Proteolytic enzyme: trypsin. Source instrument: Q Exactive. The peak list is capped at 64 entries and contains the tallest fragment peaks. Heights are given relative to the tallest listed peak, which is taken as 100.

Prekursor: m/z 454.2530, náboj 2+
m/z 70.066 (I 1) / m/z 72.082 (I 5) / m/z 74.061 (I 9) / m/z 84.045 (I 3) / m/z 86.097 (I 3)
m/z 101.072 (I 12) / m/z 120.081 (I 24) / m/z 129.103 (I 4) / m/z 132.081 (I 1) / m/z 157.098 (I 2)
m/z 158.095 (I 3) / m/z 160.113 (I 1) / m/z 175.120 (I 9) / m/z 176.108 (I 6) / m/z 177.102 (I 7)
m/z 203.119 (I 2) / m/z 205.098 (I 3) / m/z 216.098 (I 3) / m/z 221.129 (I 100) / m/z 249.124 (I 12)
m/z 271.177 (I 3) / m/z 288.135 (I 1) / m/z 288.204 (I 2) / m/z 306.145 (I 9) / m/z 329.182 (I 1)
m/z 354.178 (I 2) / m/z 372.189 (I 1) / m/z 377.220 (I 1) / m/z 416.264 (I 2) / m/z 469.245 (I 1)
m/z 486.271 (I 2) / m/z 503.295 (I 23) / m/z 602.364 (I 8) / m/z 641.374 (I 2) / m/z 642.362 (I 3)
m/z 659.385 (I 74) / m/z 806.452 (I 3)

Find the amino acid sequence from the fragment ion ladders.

From precursor m/z 454.2530 and charge 2+, the neutral mass comes to 906.491 Da.

y series, C-terminal end first, starting from the mass of water plus a proton (19.018):
y1 175.120: +156.102 = R
y2 288.204: +113.084 = L/I
y3 416.264: +128.060 = Q
y4 503.295: +87.031 = S
y5 602.364: +99.069 = V
y6 659.385: +57.021 = G
y7 806.452: +147.067 = F
From the final y ion to the whole peptide (MH+): 101.05 = T

Stepping through the b ions from the N-terminus, beginning from a proton (1.007):
b2 249.124: +248.117 = a gap that could be F + T
b3 306.145: +57.021 = G

The match is the peptide TFGVSQIR. Its calculated mass is 906.492 Da. The masses do not tell L from I, so that choice is not read from the ladders.

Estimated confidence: confident, 99%
Identified fragments:
* 221.129 = a2
* 659.385 = y6
* 120.081 = Imm-F
* 503.295 = y4
* 101.072 = Imm-Q
* 249.124 = b2
* 175.120 = y1
* 74.061 = a1
* 306.145 = b3
* 602.364 = y5
* 177.102 = internal FG-CO
* 72.082 = Imm-V
* 129.103 = internal GV-CO
* 216.098 = internal SQ
* 271.177 = y2-NH3
* 84.045 = Imm-Q-NH3
* 86.097 = Imm-L/I
* 806.452 = y7
* 642.362 = y6-NH3
* 205.098 = internal FG
* 158.095 = y1-NH3
* 416.264 = y3
* 288.204 = y2
* 641.374 = y6-H2O
* 157.098 = internal GV
* 486.271 = y4-NH3
* 372.189 = internal GVSQ
* 329.182 = internal SQI
* 288.135 = b3-H2O